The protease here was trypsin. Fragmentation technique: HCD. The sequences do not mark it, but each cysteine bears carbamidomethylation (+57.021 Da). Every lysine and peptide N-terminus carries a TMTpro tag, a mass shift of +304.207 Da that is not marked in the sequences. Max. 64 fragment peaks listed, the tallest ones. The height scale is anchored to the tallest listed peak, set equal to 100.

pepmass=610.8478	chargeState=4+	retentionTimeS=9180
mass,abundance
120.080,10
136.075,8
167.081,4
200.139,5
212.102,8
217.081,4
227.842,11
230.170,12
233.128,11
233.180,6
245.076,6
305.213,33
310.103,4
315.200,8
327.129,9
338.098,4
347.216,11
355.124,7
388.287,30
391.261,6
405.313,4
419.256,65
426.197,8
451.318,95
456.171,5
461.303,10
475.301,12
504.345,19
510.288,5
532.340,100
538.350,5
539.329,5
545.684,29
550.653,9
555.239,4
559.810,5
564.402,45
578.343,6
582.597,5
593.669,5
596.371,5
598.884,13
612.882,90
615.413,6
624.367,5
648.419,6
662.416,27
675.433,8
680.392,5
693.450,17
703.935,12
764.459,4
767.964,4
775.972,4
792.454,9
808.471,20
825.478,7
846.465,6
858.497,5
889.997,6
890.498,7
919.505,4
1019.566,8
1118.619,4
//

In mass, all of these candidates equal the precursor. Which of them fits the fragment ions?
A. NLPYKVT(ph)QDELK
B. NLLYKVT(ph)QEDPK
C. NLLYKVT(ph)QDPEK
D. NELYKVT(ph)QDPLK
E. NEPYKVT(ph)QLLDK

A - NLPYKVT(ph)QDELK. Counting the matched b and y ions gives 9 for A, 4 for B, 4 for C, 4 for D and 2 for E.

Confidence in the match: near certain, 99%
Annotated peaks: imm Y at 136.075, int DE-CO at 217.081, int DE at 245.076, tag ion at 305.213, a(1) at 391.261, b(1) at 419.256, y(1) at 451.318, a(2) at 504.345, y(6)-H3PO4++ at 510.288, b(2) at 532.340, y(2) at 564.402, int YK at 596.371, b(5)++ at 612.882, b(6)++ at 662.416, y(3)-H2O at 675.433, y(3) at 693.450, b(7)-H3PO4++ at 703.935, a(4) at 764.459, b(8)-H3PO4++ at 767.964, y(8)-H3PO4++ at 775.972, b(4) at 792.454, y(4) at 808.471, b(9)-H3PO4++ at 825.478, b(10)-H3PO4++ at 889.997, b(10)-H3PO4++ isotope at 890.498, y(5)-NH3 at 919.505, y(6)-H3PO4 at 1019.566